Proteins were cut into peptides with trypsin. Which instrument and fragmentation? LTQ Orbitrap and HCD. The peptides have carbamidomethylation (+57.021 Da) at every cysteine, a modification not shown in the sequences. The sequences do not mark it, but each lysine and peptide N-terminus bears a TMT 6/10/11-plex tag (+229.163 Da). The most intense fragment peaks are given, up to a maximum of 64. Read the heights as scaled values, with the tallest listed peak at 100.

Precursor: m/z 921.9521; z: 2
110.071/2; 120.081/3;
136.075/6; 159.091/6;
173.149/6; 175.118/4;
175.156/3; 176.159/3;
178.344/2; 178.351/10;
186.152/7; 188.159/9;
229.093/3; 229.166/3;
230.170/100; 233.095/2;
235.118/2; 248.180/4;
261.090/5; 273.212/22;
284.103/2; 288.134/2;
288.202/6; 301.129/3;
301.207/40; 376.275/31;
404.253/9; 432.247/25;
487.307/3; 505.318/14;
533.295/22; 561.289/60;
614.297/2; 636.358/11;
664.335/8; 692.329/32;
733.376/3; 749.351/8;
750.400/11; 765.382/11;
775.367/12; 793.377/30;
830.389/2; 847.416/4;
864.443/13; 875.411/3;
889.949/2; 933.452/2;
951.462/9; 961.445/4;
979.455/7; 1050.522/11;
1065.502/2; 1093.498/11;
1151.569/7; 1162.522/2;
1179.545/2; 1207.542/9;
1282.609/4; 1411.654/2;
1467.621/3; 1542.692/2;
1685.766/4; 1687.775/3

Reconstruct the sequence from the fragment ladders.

The precursor ion (m/z 921.9521, charge 2+) has a neutral mass of 1841.890 Da.

Series: y; read from: C-terminus; start: water plus a proton (19.018):
y1 376.275: +357.257 = K(+229.16)
y2 505.318: +129.043 = E
y3 636.358: +131.040 = M
y4 750.400: +114.042 = N
y5 864.443: +114.043 = N
y6 1050.522: +186.079 = W
y7 1151.569: +101.047 = T
y8 1282.609: +131.040 = M
y9 1411.654: +129.045 = E
y10 1542.692: +131.038 = M
Last y ion to whole peptide (MH+): 300.20 = A with the terminal +229.16

For the b series, read from the N-terminus and start from a proton (1.007):
b1 301.207: +300.200 = A with the terminal +229.16
b2 432.247: +131.040 = M
b3 561.289: +129.042 = E
b4 692.329: +131.040 = M
b5 793.377: +101.048 = T
b6 979.455: +186.078 = W
b7 1093.498: +114.043 = N
b8 1207.542: +114.044 = N
b10 1467.621: +260.079 = a gap that could be E + M
From the end of the b ladder to the whole peptide (MH+, less water): 357.27 = K(+229.16)

The peptide in the match is AMEMTWNNMEK, at 1841.888 Da by calculation.

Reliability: 0.99
Marked peaks:
159.091 → W immonium
229.093 → NN internal
230.170 → tag ion
233.095 → MT internal
261.090 → ME internal
273.212 → a1
288.134 → TW internal
301.129 → WN internal
301.207 → b1
376.275 → y1
404.253 → a2
432.247 → b2
487.307 → y2-H2O
505.318 → y2
533.295 → a3
561.289 → b3
636.358 → y3
664.335 → a4
692.329 → b4
733.376 → y4-NH3
750.400 → y4
765.382 → a5
775.367 → b5-H2O
793.377 → b5
847.416 → y5-NH3
864.443 → y5
951.462 → a6
961.445 → b6-H2O
979.455 → b6
1050.522 → y6
1065.502 → a7
1093.498 → b7
1151.569 → y7
1179.545 → a8
1207.542 → b8
1282.609 → y8
1411.654 → y9
1467.621 → b10
1542.692 → y10